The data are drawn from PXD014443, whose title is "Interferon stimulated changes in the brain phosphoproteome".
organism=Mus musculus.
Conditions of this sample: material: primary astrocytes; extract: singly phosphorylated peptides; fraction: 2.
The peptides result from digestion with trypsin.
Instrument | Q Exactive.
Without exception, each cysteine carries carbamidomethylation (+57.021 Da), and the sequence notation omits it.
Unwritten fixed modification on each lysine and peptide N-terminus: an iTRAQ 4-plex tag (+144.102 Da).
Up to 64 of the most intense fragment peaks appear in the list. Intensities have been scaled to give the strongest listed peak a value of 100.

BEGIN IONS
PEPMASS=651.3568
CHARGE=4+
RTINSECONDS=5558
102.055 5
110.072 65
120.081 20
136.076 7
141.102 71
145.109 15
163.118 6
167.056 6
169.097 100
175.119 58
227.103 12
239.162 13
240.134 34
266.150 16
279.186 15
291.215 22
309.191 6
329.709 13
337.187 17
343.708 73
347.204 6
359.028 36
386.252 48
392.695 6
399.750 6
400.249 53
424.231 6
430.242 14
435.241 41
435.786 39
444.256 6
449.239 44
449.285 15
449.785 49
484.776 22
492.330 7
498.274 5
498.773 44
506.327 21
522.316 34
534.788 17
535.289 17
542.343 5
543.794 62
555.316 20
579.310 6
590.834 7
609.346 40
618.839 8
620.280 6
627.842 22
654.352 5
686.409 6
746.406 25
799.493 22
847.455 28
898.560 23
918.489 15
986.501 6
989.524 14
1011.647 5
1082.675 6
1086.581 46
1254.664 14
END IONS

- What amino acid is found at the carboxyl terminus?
  R, arginine.

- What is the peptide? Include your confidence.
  {"AKS[Phospho]ELVLAPAPAPAATHSPLHR": 0.99}

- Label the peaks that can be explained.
    169.097 internal AP
  343.708 b4-H3PO4++
  141.102 internal AP-CO
  110.072 immonium H
  543.794 y10++
  175.119 y1
  400.249 b5-H3PO4++
  449.785 b6-H3PO4++
  1086.581 y10
  498.773 b6++
  449.239 b5++
  609.346 y5
  522.316 y4
  240.134 internal APA
  847.455 y7
  746.406 y6
  898.560 b6-H3PO4
  799.493 b5-H3PO4
  627.842 y12++
  506.327 b7-H3PO4++
  555.316 b7++
  337.187 internal APAP
  535.289 y10-H2O++ M+1
  534.788 y10-H2O++
  266.150 internal PAP
  918.489 y8
  279.186 b3-H3PO4++
  145.109 intact tag
  989.524 y9
  1254.664 y12
  618.839 y12-H2O++
  590.834 b8++
  424.231 y7++
  579.310 y11++
  392.695 b4++
  1082.675 b8-H3PO4
  686.409 b4-H3PO4
  1011.647 b7-H3PO4
  654.352 y13-H2O++
  102.055 immonium E

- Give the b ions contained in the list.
  b4, b5, b6, b7 and b8.

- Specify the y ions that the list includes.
  y1, y4, y5, y6, y7, y8, y9, y10, y11 and y12.

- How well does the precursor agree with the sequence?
  Error in ppm: -2.1 (calculated m/z 651.3582).